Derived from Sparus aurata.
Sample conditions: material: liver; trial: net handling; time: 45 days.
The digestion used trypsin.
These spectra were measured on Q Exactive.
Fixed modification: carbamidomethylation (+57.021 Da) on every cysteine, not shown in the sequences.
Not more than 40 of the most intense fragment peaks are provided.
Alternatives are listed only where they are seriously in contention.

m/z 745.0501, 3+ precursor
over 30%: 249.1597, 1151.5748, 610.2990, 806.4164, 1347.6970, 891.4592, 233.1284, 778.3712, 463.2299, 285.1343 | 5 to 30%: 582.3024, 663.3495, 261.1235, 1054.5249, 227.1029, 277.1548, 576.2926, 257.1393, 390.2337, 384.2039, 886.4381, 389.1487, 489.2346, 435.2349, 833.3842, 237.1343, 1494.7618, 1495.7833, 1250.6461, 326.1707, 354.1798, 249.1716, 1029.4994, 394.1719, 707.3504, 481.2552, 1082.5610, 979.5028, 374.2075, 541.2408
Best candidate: LYPEVHFPVPYLDCLATAK, confident, 99%
PTMs: only the fixed ones
Calculated monoisotopic mass: 2232.1289 Da
Protein match: Neutral cholesterol ester hydrolase 1 (nceh1a, A0A671WPV2)
Residues: 159-177
Taxon: Sparus aurata
Stretches of unproven order: E4-H6, C14-L15, A16-K19
Peak labels: y4+ (390.2337), y6+ (663.3495), y7+ (778.3712), y8+ (891.4592), y9+ (1054.5249), y10+ (1151.5748), y10++ (576.2926), y11+ (1250.6461), y12+ (1347.6970), y13+ (1494.7618), y18+++ (707.3504), b2+ (277.1548), b3+ (374.2075), b7+ (886.4381), b9+ (1082.5610), a2+ (249.1597), int. PE (227.1029), int. YP-CO (233.1284), int. VH (237.1343), int. HF-CO (257.1393), int. YP (261.1235), int. HF (285.1343), int. PEV (326.1707), int. VHF (384.2039), int. LDC (389.1487), int. PEVH (463.2299), int. VHFP (481.2552), int. YPEV (489.2346), int. PEVHF (610.2990)